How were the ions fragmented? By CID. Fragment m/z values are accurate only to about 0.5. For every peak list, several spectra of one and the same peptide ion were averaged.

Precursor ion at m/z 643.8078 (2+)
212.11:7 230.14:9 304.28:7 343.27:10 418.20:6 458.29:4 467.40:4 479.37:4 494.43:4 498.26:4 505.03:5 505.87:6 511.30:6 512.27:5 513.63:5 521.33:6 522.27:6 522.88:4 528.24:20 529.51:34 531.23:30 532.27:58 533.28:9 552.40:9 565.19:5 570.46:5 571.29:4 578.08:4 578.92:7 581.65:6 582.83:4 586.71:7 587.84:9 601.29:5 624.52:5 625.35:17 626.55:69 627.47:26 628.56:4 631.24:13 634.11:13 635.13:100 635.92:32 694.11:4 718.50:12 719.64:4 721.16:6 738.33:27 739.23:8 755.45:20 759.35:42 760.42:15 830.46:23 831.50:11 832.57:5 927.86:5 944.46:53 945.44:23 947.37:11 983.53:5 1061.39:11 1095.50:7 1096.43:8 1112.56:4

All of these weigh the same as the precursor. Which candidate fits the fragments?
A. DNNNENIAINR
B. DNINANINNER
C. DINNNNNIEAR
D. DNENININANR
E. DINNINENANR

Option B.

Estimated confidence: secure, 99%
Matched peaks:
635.13: prec-H2O^2
532.27: y4
944.46: y8
759.35: y6
529.51: y9^2
738.33: b7-NH3
830.46: y7
945.44: y8 iso1
528.24: b5
755.45: b7
625.35: b6-NH3
760.42: y6 iso1
831.50: y7 iso1
343.27: b3
230.14: b2
533.28: y4 iso1
739.23: b7-NH3 iso1
304.28: y2
1095.50: b10-NH3
212.11: b2-H2O
418.20: y3
511.30: b5-NH3
983.53: b9
1112.56: b10